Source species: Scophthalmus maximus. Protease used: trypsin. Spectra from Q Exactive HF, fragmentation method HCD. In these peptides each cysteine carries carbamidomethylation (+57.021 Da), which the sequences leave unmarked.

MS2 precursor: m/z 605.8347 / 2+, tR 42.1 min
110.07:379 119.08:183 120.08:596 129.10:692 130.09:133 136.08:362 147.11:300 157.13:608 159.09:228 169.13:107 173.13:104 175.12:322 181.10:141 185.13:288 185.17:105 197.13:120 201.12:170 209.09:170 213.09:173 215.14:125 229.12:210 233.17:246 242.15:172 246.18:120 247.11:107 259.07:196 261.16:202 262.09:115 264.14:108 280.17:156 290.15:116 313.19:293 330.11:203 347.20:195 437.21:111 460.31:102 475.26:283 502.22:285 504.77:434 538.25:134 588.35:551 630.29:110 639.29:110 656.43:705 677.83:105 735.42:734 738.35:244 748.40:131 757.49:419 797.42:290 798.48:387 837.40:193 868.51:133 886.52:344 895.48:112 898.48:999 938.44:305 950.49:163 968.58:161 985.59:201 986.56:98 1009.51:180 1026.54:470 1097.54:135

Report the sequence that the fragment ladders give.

Precursor m/z 605.8347, charge 2+, neutral mass 1209.655 Da.

Here is the y series, read from the C-terminus and starting from water plus a proton (19.018):
y1 175.12: +156.10 = R
y3 347.20: +172.08 = a gap that fits A + T (order open)
y4 475.26: +128.06 = Q
y5 588.35: +113.09 = L/I
y6 735.42: +147.07 = F
y7 898.48: +163.06 = Y
y8 1026.54: +128.06 = Q
MH+ - last y ion: 184.12 = a gap that fits A + L/I (order open)

The b series goes from the N-terminus, and its starting value is a proton (1.007):
b2 185.13: +184.12 = a gap that fits A + L/I (order open)
b3 313.19: +128.06 = Q

What the steps support is {184.12}QYFLQ{172.08}R; they leave the rest open. I and L are not distinguished.

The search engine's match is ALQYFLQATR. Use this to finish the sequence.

The gap of 184.12 is AL, calculated 184.121.
The gap of 172.08 is AT, calculated 172.085.
The peptide's calculated mass is 1209.651 Da.

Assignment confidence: very high
Labelled peaks: {"imm(F)": 120.08, "imm(Y)": 136.08, "a2": 157.13, "y1": 175.12, "b2": 185.13, "b3": 313.19, "y3": 347.20, "y4": 475.26, "y8-H2O 2+": 504.77, "y5": 588.35, "y6": 735.42, "y7": 898.48, "y8-NH3": 1009.51, "y8": 1026.54}